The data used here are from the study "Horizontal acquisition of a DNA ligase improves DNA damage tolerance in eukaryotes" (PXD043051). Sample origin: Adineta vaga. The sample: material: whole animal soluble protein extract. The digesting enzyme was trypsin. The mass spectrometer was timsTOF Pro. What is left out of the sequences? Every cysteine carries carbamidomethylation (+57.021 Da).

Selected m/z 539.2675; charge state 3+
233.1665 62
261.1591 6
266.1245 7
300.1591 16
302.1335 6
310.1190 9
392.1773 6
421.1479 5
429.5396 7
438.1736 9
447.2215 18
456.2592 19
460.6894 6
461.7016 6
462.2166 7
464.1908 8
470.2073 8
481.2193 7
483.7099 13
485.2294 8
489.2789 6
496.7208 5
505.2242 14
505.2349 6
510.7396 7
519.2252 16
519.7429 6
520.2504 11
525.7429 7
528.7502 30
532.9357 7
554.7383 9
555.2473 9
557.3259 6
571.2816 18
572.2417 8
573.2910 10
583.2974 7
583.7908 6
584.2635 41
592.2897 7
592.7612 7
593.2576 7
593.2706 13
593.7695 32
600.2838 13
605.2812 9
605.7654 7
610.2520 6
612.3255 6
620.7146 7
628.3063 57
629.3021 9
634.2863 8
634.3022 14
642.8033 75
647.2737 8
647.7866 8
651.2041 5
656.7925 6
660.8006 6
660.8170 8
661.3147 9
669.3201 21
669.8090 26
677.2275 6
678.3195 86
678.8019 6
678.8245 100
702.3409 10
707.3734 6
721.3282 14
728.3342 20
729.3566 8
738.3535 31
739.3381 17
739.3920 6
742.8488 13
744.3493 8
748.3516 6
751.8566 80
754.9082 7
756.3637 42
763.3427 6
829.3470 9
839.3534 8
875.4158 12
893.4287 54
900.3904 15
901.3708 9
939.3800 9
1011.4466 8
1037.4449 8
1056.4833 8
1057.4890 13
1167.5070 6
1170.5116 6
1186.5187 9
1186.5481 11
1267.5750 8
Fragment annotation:
- 233.1665: a2
- 261.1591: b2
- 266.1245: internal HQ
- 438.1736: internal HQGD
- 447.2215: y8^2
- 456.2592: y4
- 519.7429: y9-H2O^2
- 528.7502: y9^2
- 571.2816: y5
- 584.2635: y10-H2O^2
- 593.2706: y10^2
- 628.3063: y6
- 634.2863: y11-NH3^2
- 642.8033: y11^2
- 669.3201: y12-H2O^2
- 669.8090: y12-NH3^2
- 678.3195: y12^2
- 678.8245: y12^2 iso1
- 738.3535: y7-H2O
- 739.3381: y7-NH3
- 742.8488: y13-H2O^2
- 751.8566: y13^2
- 756.3637: y7
- 875.4158: y8-H2O
- 893.4287: y8
- 1056.4833: y9
- 1167.5070: y10-H2O
- 1267.5750: y11-NH3
Possible sequences:
#1 LFAVEYHQGDHATK | 99%
PTMs: none
Calculated mass: 1614.7791 Da
Mass error: +1.0 ppm
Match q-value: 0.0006
Stretches of unproven order: H11-K14